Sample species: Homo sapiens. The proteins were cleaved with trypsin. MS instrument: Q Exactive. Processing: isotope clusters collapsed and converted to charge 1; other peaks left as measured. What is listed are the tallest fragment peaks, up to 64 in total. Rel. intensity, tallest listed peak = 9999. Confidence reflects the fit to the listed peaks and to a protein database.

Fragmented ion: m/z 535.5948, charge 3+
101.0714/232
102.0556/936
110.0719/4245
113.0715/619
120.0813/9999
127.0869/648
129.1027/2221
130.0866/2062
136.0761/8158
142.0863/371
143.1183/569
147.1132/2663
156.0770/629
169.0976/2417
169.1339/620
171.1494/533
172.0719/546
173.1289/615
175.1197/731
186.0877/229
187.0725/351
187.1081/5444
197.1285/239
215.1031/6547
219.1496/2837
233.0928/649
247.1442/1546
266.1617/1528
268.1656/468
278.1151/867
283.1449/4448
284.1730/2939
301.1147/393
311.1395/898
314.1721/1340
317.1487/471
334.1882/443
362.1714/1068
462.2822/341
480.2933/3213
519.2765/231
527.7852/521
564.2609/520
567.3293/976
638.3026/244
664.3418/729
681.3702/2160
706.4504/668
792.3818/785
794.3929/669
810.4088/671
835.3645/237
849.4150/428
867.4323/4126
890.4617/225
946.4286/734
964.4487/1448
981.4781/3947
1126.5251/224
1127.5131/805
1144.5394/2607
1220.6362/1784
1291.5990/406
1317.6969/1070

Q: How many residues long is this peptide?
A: Residues: 14.

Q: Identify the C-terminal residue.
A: Lysine (K).

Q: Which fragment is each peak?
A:
147.1132  y1+
284.1730  y2+
480.2933  y4+
567.3293  y5+
681.3702  y6+
810.4088  y7+
867.4323  y8+
981.4781  y9+
1144.5394  y10+
1291.5990  y11+
215.1031  b2+
314.1721  b3+
129.1027  y1-H2O+
130.0866  y1-NH3+
266.1617  y2-H2O+
462.2822  y4-H2O+
664.3418  y6-NH3+
849.4150  y8-H2O+
964.4487  y9-NH3+
1126.5251  y10-H2O+
1127.5131  y10-NH3+
564.2609  y10-NH3++
187.1081  a2+
169.1339  int(PV-CO)
172.0719  int(NG)
187.0725  int(GE)
197.1285  int(PV)
219.1496  int(VF-CO)
247.1442  int(VF)
278.1151  int(YN)
283.1449  int(FY-CO)
301.1147  int(NGE)
311.1395  int(FY)
334.1882  int(PVH)
362.1714  int(DVF)
102.0556  imm(E)
110.0719  imm(H)
120.0813  imm(F)
136.0761  imm(Y)

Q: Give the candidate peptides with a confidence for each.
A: VDVFYNGENSPVHK
Confidence in the match: 0.99

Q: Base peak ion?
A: m/z 120.0813 is labelled imm(F), which refers to the immonium ion of phenylalanine.

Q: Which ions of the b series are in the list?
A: b2 and b3.

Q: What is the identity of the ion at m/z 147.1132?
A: m/z: 147.1132 | Ion: y1+ | Description: the last residue (K), charge 1+